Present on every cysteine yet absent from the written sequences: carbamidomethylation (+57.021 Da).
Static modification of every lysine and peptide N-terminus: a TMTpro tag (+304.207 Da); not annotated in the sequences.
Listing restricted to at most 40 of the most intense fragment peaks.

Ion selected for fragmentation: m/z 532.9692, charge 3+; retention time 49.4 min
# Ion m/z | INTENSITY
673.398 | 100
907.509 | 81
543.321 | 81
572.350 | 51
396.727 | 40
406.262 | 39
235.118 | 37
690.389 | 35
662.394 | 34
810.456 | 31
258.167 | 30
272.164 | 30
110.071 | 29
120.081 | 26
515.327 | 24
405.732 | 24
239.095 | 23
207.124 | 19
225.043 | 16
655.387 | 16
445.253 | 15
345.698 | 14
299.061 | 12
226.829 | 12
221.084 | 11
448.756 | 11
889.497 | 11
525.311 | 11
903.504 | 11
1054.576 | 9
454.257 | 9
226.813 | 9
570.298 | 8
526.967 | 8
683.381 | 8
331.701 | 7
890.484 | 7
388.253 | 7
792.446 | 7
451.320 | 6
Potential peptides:
1. THFPHTGGLLGR, 0.99
PTMs: only the fixed ones
Molecular formula: C66[13C]7H114N20[15N]2O18
Error: +0.0 ppm
Matched intensity: 87%
Cleavages seen: 9 of 11
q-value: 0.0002
Order not fixed by the main ion series: G11-R12
Fragment matches: y7 = 673.398 | y9 = 907.509 | b2 = 543.321 | y6 = 572.350 | y8-18(2+) = 396.727 | b1 = 406.262 | PH internal = 235.118 | b3 = 690.389 | a3 = 662.394 | y8 = 810.456 | y5(2+) = 258.167 | b2(2+) = 272.164 | imm(H) = 110.071 | imm(F) = 120.081 | y5 = 515.327 | y8(2+) = 405.732 | PH-28 internal = 207.124 | y7-18 = 655.387 | y9-18(2+) = 445.253 | b3(2+) = 345.698 | y9-18 = 889.497 | b2-18 = 525.311 | y10 = 1054.576 | y9(2+) = 454.257 | b8(2+) = 570.298 | precursor-18(3+) = 526.967 | b10(2+) = 683.381 | y9-17 = 890.484 | y8-18 = 792.446

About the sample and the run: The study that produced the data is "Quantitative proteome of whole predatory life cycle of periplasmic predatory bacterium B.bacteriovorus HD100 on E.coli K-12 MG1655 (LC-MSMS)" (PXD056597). The analysed material came from Bdellovibrio bacteriovorus HD100. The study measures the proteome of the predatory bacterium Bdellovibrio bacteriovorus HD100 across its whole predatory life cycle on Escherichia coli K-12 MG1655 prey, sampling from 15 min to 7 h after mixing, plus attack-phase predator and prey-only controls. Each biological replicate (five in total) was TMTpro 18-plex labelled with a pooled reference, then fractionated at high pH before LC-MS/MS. Cleavage enzyme: trypsin. Acquisition instrument: Orbitrap Fusion Lumos.